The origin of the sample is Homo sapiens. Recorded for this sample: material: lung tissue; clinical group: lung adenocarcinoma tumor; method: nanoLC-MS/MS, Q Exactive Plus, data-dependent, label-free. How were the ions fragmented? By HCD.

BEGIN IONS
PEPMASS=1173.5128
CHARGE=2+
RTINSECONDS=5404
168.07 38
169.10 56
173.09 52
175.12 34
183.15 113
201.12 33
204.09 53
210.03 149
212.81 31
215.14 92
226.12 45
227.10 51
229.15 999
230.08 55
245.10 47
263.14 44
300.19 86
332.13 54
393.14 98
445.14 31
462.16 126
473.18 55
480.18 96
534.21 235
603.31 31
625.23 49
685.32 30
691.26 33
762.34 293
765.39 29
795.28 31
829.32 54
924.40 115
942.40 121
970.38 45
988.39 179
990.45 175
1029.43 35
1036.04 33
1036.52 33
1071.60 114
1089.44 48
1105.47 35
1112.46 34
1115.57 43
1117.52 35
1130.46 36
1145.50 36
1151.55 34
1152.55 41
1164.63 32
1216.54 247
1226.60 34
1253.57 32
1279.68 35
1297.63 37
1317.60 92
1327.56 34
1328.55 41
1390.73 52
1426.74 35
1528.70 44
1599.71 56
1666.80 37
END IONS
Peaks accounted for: {"169.10": "internal-AP", "201.12": "internal-LS", "227.10": "internal-PE", "229.15": "y2", "230.08": "b2", "300.19": "y3", "393.14": "b3", "462.16": "b4-18", "480.18": "b4", "534.21": "internal-PMSM(+15.99)A", "625.23": "b5-18", "691.26": "internal-PMPMSM(+15.99)", "829.32": "b6", "924.40": "b7-18", "942.40": "b7", "990.45": "y9", "1029.43": "b8", "1112.46": "b9-18", "1152.55": "y11-64", "1216.54": "y11", "1317.60": "y12"}
Putative peptide: NDYSYWLSTPEPMPMSM(+15.99)API - 55% or NDYSYWLSTPEPMPM(+15.99)SMAPI - 40%
The site of the modification is ambiguous.
Organism: Homo sapiens
Precursor neutral mass: 2345.011 Da